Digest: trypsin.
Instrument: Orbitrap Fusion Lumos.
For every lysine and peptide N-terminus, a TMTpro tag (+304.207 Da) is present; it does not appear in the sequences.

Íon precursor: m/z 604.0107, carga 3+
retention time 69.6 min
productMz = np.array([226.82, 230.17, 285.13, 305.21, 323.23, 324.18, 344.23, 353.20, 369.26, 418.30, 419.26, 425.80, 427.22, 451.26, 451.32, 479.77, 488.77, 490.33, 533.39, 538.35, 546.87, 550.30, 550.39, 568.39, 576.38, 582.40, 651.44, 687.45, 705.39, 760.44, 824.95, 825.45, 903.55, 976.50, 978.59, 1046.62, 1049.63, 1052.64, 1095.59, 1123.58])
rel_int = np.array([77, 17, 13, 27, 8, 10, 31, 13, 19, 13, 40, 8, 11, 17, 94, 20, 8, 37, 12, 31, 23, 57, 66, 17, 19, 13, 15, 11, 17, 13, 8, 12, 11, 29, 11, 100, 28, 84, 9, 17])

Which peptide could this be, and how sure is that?
NMPLTDFHVK
Probability correct: 99%
Alternatives: -

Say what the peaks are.
y1 = 451.32, y2 = 550.39, y3 = 687.45, y3^2+ = 344.23, b1 = 419.26, b2 = 550.30, b4 = 760.44, b6 = 976.50, b7 = 1123.58, a7 = 1095.59, PLTD internal = 427.22, intact tag = 305.21